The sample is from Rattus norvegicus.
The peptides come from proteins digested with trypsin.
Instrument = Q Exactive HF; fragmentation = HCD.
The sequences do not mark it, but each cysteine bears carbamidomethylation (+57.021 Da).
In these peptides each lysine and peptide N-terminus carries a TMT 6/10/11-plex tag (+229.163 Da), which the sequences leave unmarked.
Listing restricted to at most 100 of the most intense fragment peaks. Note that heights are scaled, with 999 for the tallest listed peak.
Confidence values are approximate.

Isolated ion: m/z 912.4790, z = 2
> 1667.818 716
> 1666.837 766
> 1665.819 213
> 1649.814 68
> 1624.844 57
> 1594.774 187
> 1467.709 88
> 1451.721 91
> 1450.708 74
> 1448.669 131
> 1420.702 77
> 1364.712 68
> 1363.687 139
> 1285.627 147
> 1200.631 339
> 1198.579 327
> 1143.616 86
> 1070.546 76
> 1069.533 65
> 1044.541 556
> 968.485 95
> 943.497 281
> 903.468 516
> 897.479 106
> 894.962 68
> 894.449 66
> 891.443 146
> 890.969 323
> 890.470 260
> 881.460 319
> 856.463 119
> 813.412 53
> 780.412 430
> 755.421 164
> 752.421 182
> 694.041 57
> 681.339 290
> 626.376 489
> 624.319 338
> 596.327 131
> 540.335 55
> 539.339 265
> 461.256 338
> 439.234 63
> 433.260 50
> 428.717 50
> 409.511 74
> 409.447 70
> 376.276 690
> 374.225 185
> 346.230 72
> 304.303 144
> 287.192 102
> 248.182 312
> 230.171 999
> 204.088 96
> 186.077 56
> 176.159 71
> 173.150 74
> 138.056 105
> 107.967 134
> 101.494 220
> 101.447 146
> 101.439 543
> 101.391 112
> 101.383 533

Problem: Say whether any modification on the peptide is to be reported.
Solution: No, none.

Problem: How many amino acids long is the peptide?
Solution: The peptide has 13 residues.

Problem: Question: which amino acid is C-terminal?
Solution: K, lysine.

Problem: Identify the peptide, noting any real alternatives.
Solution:
1) GSSYGVTSTESYK, 99%

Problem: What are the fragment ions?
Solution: [(376.276, "y1"), (539.339, "y2"), (626.376, "y3"), (755.421, "y4"), (856.463, "y5"), (943.497, "y6"), (1044.541, "y7"), (1143.616, "y8"), (1200.631, "y9"), (1363.687, "y10"), (1450.708, "y11"), (287.192, "b1"), (374.225, "b2"), (461.256, "b3"), (624.319, "b4"), (681.339, "b5"), (780.412, "b6"), (881.460, "b7"), (968.485, "b8"), (1069.533, "b9"), (1198.579, "b10"), (1285.627, "b11"), (1448.669, "b12"), (346.230, "a2"), (433.260, "a3"), (596.327, "a4"), (903.468, "parent-H2O²⁺"), (230.171, "tag ion"), (1070.546, "b9 isotope"), (1451.721, "y11 isotope")]

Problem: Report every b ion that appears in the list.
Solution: b1, b2, b3, b4, b5, b6, b7, b8, b9, b10, b11 and b12.

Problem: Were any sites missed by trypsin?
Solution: No.

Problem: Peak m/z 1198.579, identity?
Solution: The annotation at m/z 1198.579 is b10, which stands for the first 10 residues (GSSYGVTSTE), charge 1+.

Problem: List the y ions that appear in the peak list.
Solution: y1, y2, y3, y4, y5, y6, y7, y8, y9, y10 and y11.